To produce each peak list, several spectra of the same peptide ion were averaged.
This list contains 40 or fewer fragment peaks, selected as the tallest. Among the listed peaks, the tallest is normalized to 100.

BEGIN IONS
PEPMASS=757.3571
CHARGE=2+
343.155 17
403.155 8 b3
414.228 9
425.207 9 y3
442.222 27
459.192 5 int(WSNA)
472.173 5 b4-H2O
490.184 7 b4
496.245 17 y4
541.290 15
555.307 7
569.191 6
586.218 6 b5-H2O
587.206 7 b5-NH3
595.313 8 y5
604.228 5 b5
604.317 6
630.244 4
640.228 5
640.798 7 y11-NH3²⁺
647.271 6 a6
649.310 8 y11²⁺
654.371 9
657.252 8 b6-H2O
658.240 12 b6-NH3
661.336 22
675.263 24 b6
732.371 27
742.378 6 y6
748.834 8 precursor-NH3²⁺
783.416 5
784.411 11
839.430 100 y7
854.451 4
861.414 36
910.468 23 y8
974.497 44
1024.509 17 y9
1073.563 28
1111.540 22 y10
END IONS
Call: TDWSNAPFVASYR [99%]
Elemental formula: C69H96N18O21
Theoretical neutral mass: 1512.6997 Da
Share of listed intensity explained: 53%
Backbone bonds with an ion: 9 of 12

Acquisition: The analysed material came from Zea mays. The method of fragmentation was CID.